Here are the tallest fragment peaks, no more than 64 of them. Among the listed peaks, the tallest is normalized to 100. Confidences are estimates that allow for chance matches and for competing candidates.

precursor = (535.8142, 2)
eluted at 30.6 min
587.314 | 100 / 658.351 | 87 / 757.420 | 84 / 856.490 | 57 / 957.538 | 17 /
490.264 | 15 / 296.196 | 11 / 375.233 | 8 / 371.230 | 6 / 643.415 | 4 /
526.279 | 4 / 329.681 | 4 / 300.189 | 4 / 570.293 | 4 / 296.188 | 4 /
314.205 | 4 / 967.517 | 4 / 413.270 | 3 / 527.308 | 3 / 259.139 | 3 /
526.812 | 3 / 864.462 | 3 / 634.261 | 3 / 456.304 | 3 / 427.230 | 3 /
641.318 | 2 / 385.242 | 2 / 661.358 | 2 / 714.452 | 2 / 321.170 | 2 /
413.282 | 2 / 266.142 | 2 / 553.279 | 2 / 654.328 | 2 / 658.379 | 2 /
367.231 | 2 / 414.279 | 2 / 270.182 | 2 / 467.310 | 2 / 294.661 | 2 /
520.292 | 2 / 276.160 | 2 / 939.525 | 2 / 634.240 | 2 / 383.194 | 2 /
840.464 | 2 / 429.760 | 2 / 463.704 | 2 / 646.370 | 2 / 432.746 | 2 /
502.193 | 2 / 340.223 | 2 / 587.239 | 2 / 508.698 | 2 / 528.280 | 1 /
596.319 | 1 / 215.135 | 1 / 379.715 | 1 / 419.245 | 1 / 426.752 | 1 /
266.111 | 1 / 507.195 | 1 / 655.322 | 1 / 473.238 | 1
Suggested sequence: ITVVAPDVTR - 99%
Formula: C47H83N13O15 | From protein: Pectin lyase-related protein (CCNA_03521, A0A0H3CDA9) | Organism: Caulobacter vibrioides
Peak assignments:
ion	m/z
y5	587.314
y6	658.351
y7	757.420
y8	856.490
y9	957.538
y4	490.264
b3-H2O	296.196
y3	375.233
int(TVVA)	371.230
y6 2+	329.681
int(TVV)	300.189
y5-NH3	570.293
b3	314.205
b4	413.270
prec-NH3 2+	527.308
y2-NH3	259.139
prec-H2O 2+	526.812
y6-NH3	641.318
y6-NH3 2+	321.170
int(VVAP)	367.231
int(VVA)	270.182
y9-H2O	939.525
int(VAPD)	383.194
b2	215.135
y4-NH3	473.238

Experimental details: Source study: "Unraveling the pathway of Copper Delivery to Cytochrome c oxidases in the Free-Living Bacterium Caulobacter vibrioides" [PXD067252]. This sample is of Caulobacter vibrioides NA1000 origin. The sample: strain: NA1000; material: whole cells. Digest: trypsin. Spectra were acquired on timsTOF Pro.